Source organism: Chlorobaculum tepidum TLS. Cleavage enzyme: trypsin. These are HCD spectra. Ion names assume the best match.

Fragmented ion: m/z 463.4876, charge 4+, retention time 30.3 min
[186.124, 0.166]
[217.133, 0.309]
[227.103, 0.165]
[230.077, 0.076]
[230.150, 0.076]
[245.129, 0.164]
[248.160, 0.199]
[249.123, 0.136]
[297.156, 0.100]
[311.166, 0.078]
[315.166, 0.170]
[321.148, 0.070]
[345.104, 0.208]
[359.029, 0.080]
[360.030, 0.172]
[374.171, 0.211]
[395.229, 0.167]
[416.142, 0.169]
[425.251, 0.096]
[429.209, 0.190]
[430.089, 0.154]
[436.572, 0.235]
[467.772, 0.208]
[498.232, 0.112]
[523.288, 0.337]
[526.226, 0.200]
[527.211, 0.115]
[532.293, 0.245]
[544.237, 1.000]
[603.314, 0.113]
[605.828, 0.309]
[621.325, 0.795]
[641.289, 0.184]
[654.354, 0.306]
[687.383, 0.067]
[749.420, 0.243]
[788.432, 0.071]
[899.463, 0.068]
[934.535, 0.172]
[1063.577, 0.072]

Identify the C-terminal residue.
K (lysine).

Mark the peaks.
248.160 [y2+ +TK] | 395.229 [y3+ +F] | 621.325 [y5+ +PE] | 311.166 [y5++] | 749.420 [y6+ +K] | 934.535 [y8+ +GK] | 467.772 [y8++] | 1063.577 [y9+ +E] | 532.293 [y9++] | 605.828 [y10++ +F] | 654.354 [y11++ +P] | 436.572 [y11+++] | 315.166 [b3+ +KAN(deam)] | 429.209 [b5+ +GG] | 544.237 [b6+ +D] | 641.289 [b7+ +P] | 321.148 [b7++] | 230.150 [y2-H2O+] | 603.314 [y5-H2O+] | 523.288 [y9-H2O++] | 297.156 [b3-H2O+] | 526.226 [b6-H2O+] | 527.211 [b6-NH3+] | 186.124 [GK internal] | 217.133 [PF-CO internal] | 227.103 [PE internal] | 230.077 [N(deam)GG internal] | 245.129 [PF internal] | 249.123 [FT internal] | 345.104 [N(deam)GGD internal] | 374.171 [PFE internal] | 687.383 [PFEGKK internal]

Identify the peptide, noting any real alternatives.
KAN(deam)GGDPFEGKKPEFTK (0.95)